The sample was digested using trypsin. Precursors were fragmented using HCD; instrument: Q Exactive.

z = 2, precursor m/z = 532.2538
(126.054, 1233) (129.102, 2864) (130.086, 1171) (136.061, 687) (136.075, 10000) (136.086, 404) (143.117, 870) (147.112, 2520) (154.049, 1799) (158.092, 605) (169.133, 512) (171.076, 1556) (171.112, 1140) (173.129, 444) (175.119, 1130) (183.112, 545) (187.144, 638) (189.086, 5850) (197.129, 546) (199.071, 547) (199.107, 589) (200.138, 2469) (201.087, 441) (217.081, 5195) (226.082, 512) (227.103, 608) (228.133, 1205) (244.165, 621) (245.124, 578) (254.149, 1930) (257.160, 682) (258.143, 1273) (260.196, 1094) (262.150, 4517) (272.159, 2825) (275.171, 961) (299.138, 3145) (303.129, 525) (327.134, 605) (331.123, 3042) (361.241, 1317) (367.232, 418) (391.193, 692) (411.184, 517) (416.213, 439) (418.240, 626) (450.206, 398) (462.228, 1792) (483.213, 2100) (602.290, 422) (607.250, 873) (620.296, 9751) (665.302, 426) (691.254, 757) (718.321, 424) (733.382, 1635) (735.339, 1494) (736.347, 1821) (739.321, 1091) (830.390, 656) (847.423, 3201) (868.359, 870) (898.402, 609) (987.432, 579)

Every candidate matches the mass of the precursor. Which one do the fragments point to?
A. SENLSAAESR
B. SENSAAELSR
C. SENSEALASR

Answer: A

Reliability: secure
Annotation: {"158.092": "y1-NH3+", "175.119": "y1+", "189.086": "a2+", "199.071": "b2-H2O+", "217.081": "b2+", "245.124": "y2-NH3+", "254.149": "int(LSA-H2O)", "262.150": "y2+", "272.159": "int(LSA)", "303.129": "a3+", "331.123": "b3+", "391.193": "y3+", "462.228": "y4+", "602.290": "y6-H2O+", "620.296": "y6+", "733.382": "y7+", "830.390": "y8-NH3+", "847.423": "y8+"}